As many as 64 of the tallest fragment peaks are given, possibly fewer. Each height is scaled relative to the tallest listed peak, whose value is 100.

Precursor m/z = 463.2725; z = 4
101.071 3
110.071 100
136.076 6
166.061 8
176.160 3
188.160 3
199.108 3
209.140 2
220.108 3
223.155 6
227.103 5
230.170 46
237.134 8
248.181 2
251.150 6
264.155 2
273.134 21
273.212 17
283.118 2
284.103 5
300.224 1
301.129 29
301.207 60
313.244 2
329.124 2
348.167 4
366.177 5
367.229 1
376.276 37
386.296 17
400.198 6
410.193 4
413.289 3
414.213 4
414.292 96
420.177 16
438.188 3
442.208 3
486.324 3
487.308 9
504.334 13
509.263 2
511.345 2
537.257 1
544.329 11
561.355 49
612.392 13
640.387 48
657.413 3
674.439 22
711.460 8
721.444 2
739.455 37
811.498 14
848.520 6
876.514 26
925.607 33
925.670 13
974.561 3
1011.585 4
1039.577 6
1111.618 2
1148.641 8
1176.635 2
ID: (tmt)-ALPEVHYHLGQK(tmt) (0.99)
PTMs: a TMT 6/10/11-plex tag on the N-terminus and a TMT 6/10/11-plex tag on K12; Error: -0.4 ppm; Intensity explained: 88%; Cleavages seen: 11 of 11; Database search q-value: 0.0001; Species: Homo sapiens; Neutral mass: 1849.061 Da; Residues the ladder does not order: none
Labelled peaks:
110.07,H immonium
414.29,b2
301.21,b1
561.36,y3
640.39,b4
230.17,intact tag
376.28,y1
739.46,b5
301.13,internal HY
876.51,b6
674.44,y4
273.13,internal HY-CO
273.21,a1
386.30,a2
811.50,y5
504.33,y2
612.39,a4
544.33,y3-NH3
487.31,y2-NH3
711.46,a5
237.13,internal VH
1148.64,a8
1039.58,b7
251.15,internal HL
848.52,a6
223.16,internal HL-CO
400.20,internal VHY
136.08,Y immonium
366.18,internal EVH
227.10,internal PE
1011.59,a7
348.17,internal EVH-H2O
414.21,internal YHL
974.56,y6
438.19,internal HYH
486.32,y2-H2O
101.07,Q immonium
199.11,internal PE-CO
657.41,y4-NH3
209.14,internal VH-CO
1111.62,y7
511.35,b3
1176.64,b8
721.44,b5-H2O
537.26,internal VHYH

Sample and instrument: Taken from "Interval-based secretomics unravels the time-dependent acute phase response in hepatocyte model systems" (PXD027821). The sample material stems from Homo sapiens. Sample details: material: secretome (cell culture supernatant). The protease used was trypsin. The peptides were measured on Q Exactive.